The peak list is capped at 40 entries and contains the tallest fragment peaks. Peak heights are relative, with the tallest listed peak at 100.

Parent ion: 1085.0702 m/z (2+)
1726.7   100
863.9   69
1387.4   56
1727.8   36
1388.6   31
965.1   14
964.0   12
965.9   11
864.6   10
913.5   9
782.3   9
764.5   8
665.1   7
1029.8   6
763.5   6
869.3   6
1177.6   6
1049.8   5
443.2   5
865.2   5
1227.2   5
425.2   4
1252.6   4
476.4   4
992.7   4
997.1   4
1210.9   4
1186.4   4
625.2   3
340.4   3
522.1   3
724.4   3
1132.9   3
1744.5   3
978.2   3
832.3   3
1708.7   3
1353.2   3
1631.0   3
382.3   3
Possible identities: {"IETVPELPLVISDSAESIEK": 0.90}
Formula: C96H161N21O35 | Theoretical neutral mass: 2168.1464 Da | Explained intensity: 81% | Measured neutral mass: 2168.126 Da
Peaks accounted for: b4-H2O (425.2), b4 (443.2), y4 (476.4), b5-H2O (522.1), y7 (763.5), b7-H2O (764.5), b7 (782.3), y16^2 (863.9), y17^2 (913.5), y18^2 (964.0), y9 (965.1), y9 13C (965.9), b9 (992.7), y11 (1177.6), y13 (1387.4), y13 13C (1388.6), y16 (1726.7), y16 13C (1727.8)

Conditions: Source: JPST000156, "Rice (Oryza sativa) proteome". Origin (species): Oryza sativa. Shotgun proteogenomics of undifferentiated cultured rice cells to build a proteome database that maps peptides to the rice genome and finds novel gene features. Tryptic digests were analysed unfractionated or after strong cation exchange or isoelectric focusing fractionation. Sample conditions: material: undifferentiated cultured cells; extract: tryptic digest; fraction: IEF fraction 1. enzyme=trypsin. Acquired on LTQ Orbitrap. The fragment scans are low resolution (about ±0.5 m/z).